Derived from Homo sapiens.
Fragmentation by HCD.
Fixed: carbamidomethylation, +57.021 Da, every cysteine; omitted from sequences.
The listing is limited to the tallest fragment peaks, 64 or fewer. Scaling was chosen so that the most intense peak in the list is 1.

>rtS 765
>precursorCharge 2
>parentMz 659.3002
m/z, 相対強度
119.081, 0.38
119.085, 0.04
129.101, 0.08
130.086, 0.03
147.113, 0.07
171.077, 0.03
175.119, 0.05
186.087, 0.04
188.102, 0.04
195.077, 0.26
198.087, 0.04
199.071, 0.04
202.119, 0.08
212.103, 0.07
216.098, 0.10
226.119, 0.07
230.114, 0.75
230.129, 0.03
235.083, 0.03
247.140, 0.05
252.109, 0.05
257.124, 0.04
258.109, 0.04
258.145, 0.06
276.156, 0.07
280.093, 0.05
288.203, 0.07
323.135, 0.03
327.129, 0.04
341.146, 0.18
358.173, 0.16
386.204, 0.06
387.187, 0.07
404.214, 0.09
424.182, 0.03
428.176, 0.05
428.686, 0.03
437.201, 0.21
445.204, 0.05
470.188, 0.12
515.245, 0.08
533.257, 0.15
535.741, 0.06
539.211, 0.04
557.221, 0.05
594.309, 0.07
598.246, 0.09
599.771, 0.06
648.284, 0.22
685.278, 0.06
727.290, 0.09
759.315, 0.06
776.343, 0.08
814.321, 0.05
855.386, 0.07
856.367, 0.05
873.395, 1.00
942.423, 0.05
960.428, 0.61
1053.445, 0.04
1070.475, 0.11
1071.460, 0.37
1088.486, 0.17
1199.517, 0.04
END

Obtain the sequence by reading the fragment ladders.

Precursor (2+) at m/z 659.3002: neutral mass 1316.586 Da.

y series, read from the C-terminus, beginning at water plus a proton (19.018):
y1 147.113: +128.095 = K
y2 276.156: +129.043 = E
y3 404.214: +128.058 = Q
y4 533.257: +129.043 = E
y5 648.284: +115.027 = D
y6 776.343: +128.059 = Q
y7 873.395: +97.052 = P
y8 960.428: +87.033 = S
y9 1088.486: +128.058 = Q
Remaining mass between the last y ion and MH+: 229.11 = a gap consistent with Q + T

The b-ion series, read from the N-terminus, with a start of 1.007 (one proton):
b2 230.114: +229.107 = a gap consistent with Q + T
b3 358.173: +128.059 = Q
b4 445.204: +87.031 = S

Putting the steps together: [229.107 Da]QSPQDEQEK. This is not a full sequence.

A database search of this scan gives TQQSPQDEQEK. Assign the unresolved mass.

229.107 Da is TQ, whose residues add up to 229.106.
The peptide's calculated mass is 1316.584 Da.

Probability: 99%
Fragment matches: y1-H2O 129.101 | y1-NH3 130.086 | y1 147.113 | int. QS-CO 188.102 | int. QS-H2O 198.087 | a2 202.119 | b2-H2O 212.103 | int. QS 216.098 | int. PQ 226.119 | b2 230.114 | int. QQ 257.124 | int. EQ 258.109 | y2-H2O 258.145 | y2 276.156 | b3-NH3 341.146 | b3 358.173 | y3-H2O 386.204 | y3-NH3 387.187 | y3 404.214 | b4-NH3 428.176 | y7-NH3++ 428.686 | y7++ 437.201 | b4 445.204 | int. PQDE 470.188 | y4-H2O 515.245 | y4 533.257 | y9-H2O++ 535.741 | int. PQDEQ 598.246 | y10-H2O++ 599.771 | y5 648.284 | int. PQDEQE 727.290 | y6-NH3 759.315 | y6 776.343 | y7-H2O 855.386 | y7-NH3 856.367 | y7 873.395 | y8-H2O 942.423 | y8 960.428 | y9-H2O 1070.475 | y9-NH3 1071.460 | y9 1088.486 | y10-NH3 1199.517